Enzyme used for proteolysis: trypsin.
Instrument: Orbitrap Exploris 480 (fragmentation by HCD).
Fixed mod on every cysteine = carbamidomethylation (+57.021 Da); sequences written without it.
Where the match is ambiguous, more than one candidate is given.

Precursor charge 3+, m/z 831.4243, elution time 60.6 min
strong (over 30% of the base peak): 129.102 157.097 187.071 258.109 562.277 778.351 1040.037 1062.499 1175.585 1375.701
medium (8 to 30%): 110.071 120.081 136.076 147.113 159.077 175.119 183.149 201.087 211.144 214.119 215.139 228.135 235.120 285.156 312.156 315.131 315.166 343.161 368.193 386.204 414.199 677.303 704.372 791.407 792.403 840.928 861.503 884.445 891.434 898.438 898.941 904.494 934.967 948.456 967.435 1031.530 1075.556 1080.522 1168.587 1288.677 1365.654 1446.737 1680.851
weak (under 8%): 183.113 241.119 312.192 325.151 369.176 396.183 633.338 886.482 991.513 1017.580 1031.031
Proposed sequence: GVGEAPLTSPHASIINGITDACGVR (confidence 99%)
Mods: only the fixed ones; Molecular formula: C105H174N32O36S; Mass error: +0.9 ppm; Explained intensity: 82%; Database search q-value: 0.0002; Precursor neutral mass: 2491.251 Da; Stretches of unproven order: G1-V2, A21-V24
What each peak is: y1 175.119 | y5 562.277 | y6 677.303 | y7 778.351 | y8 891.434 | y9 948.456 | y10 1062.499 | y11 1175.585 | y12 1288.677 | y13 1375.701 | y14 1446.737 | y15²⁺ 792.403 | y16 1680.851 | y16²⁺ 840.928 | y17²⁺ 884.445 | y18²⁺ 934.967 | y19²⁺ 991.513 | y20²⁺ 1040.037 | y21²⁺ 1075.556 | y23²⁺ 1168.587 | b2 157.097 | b3 214.119 | b4 343.161 | b5 414.199 | y20-H2O²⁺ 1031.031 | y20-NH3²⁺ 1031.530 | b4-H2O 325.151 | a2 129.102 | a4 315.166 | a5 386.204 | int AS 159.077 | int PL-CO 183.149 | int GE 187.071 | int EA 201.087 | int PL 211.144 | int LT 215.139 | int IN 228.135 | int PH 235.120 | int GEA 258.109 | int ING 285.156 | int PLT 312.192 | int PLTSPH 633.338 | imm(H) 110.071